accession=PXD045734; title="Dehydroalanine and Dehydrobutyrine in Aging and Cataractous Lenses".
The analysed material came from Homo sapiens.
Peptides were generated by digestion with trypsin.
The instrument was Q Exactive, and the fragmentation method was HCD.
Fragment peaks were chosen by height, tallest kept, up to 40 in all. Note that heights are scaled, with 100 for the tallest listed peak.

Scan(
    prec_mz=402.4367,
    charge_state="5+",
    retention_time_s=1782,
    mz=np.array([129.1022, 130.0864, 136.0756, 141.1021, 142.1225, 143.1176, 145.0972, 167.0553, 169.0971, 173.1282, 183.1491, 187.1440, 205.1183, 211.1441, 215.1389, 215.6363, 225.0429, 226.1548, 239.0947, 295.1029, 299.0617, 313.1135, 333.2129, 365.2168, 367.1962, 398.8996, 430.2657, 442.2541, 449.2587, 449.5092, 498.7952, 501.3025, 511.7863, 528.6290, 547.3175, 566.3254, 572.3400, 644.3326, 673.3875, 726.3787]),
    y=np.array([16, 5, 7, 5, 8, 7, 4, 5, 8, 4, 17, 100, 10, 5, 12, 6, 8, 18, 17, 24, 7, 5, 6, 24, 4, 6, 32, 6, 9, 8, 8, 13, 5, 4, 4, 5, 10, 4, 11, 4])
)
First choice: TIPITREEKPAVTAAPK(+58.01)K
Conf.: unlikely, 35%
Observed mass: 2007.147 Da
Ions assigned: a2+ at 187.14 | y3+ at 430.27 | KP internal at 226.15 | IP-CO internal at 183.15 | y1-H2O+ at 129.10 | y4+ at 501.30 | b2+ at 215.14 | y6+ at 673.39 | y5+ at 572.34 | PA internal at 169.10 | y2+ at 333.21 | y3++ at 215.64 | y1-NH3+ at 130.09 | y15+++ at 566.33 | PA-CO internal at 141.10 | IP internal at 211.14 | PITREE internal at 726.38 | y14+++ at 528.63